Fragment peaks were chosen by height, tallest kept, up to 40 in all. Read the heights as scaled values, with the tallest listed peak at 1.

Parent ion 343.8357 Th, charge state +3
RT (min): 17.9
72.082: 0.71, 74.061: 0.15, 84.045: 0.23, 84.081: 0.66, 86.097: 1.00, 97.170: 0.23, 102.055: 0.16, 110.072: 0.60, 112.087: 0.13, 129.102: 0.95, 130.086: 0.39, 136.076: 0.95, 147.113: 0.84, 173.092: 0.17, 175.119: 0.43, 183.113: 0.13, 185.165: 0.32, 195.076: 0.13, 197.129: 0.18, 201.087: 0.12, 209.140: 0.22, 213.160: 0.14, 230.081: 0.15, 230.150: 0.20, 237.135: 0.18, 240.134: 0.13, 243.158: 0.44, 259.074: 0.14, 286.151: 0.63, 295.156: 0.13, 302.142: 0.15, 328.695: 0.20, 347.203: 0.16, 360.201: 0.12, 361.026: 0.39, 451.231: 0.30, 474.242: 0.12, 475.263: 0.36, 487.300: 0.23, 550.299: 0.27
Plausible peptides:
- YM(ox)TDEKVK: 0.85
Chemical formula: C44H72N10O16S; Monoisotopic mass: 1028.4848 Da; Share of listed intensity explained: 43%; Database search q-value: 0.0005; Measured neutral mass: 1028.485 Da
Peaks accounted for:
imm(V)	72.082
y1(2+)	74.061
imm(E-18)	84.045
imm(K-17)	84.081
imm(E)	102.055
y1-18	129.102
y1-17	130.086
imm(Y)	136.076
y1	147.113
y4-18(2+)	243.158
y6(2+)	360.201

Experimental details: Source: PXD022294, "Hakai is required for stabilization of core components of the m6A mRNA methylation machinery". Sample source (organism): Drosophila melanogaster. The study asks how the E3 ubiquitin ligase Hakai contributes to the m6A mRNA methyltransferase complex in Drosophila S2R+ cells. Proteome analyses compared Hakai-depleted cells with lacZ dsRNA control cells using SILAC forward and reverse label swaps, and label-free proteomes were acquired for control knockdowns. Conditions of this sample: strain: S2R+; material: cells; genotype: control knockdown (lacZ dsRNA). Protein cleavage by trypsin. Fragment spectra were generated by HCD and measured on Q Exactive Plus.